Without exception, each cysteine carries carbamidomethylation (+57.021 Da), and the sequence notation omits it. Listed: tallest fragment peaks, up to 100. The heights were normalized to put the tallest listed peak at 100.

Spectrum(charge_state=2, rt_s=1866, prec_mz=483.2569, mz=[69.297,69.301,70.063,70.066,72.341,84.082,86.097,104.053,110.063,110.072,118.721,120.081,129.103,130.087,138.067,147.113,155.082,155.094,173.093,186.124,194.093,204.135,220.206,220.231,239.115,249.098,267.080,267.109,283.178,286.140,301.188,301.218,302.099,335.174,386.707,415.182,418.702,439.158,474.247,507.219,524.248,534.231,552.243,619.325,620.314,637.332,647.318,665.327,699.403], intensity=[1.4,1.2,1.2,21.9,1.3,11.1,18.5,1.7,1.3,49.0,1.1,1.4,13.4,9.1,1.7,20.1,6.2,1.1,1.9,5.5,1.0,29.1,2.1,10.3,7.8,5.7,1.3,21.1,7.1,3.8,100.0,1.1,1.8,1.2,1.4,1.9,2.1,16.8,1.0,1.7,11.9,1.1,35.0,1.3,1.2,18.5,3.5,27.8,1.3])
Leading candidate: HEGDLIPGK
Assignment confidence: 99%
Lower-ranked matches: none in contention
PTMs: none | Elemental formula: C42H68N12O14 | Theoretical neutral mass: 964.4978 Da | Precursor error: +1.5 ppm | Explained intensity: 92% | Backbone bonds with an ion: 6 of 8 | Residues whose order the peaks leave open: H1-E2, G3-D4
Explained peaks:
* 301.188 = y3
* 110.072 = immonium H
* 552.243 = b5
* 204.135 = y2
* 665.327 = b6
* 70.066 = immonium P
* 267.109 = b2
* 147.113 = y1
* 637.332 = a6
* 86.097 = immonium L/I
* 439.158 = b4
* 129.103 = y1-H2O
* 524.248 = a5
* 84.082 = immonium K-NH3
* 130.087 = y1-NH3
* 239.115 = a2
* 283.178 = y3-H2O
* 155.082 = int PG
* 249.098 = b2-H2O
* 186.124 = y2-H2O
* 286.140 = int GDL
* 647.318 = b6-H2O
* 415.182 = int EGDL
* 302.099 = int EGD
* 699.403 = y7
* 534.231 = b5-H2O
* 474.247 = p-H2O++

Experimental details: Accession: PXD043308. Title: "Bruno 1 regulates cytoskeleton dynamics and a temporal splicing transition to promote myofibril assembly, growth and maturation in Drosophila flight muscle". The sample was prepared from Drosophila melanogaster. Sample details: material: flight muscle. enzyme=trypsin. The instrument was Q Exactive HF, and the fragmentation method was HCD.